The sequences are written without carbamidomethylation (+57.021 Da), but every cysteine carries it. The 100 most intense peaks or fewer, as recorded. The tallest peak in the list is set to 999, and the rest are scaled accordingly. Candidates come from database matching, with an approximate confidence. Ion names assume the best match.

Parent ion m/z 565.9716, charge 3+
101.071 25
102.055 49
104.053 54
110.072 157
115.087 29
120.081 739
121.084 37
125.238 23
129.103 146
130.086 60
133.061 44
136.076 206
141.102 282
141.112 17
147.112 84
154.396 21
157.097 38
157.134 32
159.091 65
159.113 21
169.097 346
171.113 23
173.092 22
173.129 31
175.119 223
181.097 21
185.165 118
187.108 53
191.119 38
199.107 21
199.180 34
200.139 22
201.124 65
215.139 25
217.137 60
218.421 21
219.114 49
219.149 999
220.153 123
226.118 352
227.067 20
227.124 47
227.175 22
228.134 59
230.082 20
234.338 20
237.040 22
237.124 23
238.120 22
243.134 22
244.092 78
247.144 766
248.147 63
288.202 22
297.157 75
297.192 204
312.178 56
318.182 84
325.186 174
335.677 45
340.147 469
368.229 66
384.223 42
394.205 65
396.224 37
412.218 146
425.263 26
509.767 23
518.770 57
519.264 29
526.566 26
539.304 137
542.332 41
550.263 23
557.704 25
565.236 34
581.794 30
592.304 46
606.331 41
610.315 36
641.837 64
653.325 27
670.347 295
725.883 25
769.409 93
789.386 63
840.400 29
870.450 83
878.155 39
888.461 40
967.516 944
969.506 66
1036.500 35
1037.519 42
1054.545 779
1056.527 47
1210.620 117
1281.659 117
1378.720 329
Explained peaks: 104.053 (Imm-M), 110.072 (Imm-H), 120.081 (Imm-F), 121.084 (Imm-F+i), 129.103 (internal GV-CO), 141.102 (internal AP-CO), 157.097 (internal GV), 159.113 (internal VS-CO), 169.097 (internal AP), 171.113 (internal PT-CO), 173.129 (internal TV-CO), 175.119 (y1), 181.097 (internal PT-H2O), 187.108 (internal VS), 191.119 (internal FA-CO), 199.107 (internal PT), 200.139 (internal NL-CO), 201.124 (internal TV), 219.114 (internal FA), 219.149 (a2), 220.153 (a2+i), 226.118 (internal PAG), 227.124 (internal PAG+i), 228.134 (internal NL), 247.144 (b2), 248.147 (b2+i), 297.157 (internal APAG), 312.178 (y2), 318.182 (b3), 325.186 (internal PAGV), 335.677 (y5(2+)), 412.218 (internal PAGVS), 425.263 (y3), 518.770 (y9-H2O(2+)), 519.264 (y9-NH3(2+)), 539.304 (y4), 653.325 (y5-NH3), 670.347 (y5), 769.409 (y6), 870.450 (y7), 967.516 (y8), 1037.519 (y9-NH3), 1054.545 (y9), 1210.620 (y11), 1281.659 (y12), 1378.720 (y13)
Candidate: VFAPAGVSPTVMNLHR (0.99)
Formula: C76H122N22O20S | Calculated mass: 1694.8926 Da | Bond coverage: 13 of 15 | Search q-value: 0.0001 | Measured neutral mass: 1694.893 Da | Residues the ladder does not order: V1-F2, G6-V7

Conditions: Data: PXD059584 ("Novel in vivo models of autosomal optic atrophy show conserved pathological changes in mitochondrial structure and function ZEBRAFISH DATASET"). The sample originates from Danio rerio. Proteolytic enzyme: trypsin. Source instrument: Q Exactive. Fragments with a clear isotope pattern were recalculated as singly charged ions.